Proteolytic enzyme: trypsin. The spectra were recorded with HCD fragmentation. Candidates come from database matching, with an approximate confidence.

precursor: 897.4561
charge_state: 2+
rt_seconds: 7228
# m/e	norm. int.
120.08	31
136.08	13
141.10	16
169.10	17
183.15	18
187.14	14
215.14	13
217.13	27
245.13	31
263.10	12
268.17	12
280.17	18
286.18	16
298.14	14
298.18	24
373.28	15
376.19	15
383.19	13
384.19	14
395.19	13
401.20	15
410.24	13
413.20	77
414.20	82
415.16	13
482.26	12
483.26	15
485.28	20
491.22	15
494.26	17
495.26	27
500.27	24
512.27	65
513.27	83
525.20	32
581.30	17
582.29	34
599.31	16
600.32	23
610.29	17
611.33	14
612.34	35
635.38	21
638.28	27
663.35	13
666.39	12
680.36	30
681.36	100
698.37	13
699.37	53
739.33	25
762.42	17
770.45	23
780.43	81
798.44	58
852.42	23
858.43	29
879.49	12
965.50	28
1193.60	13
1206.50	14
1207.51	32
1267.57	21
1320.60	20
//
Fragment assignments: y6 739.33, y7 852.42, y8 965.50, y10 1193.60, b2 215.14, a2 187.14, imm(F) 120.08
Hits:
1. TLSPAMDILISSNFER: 60%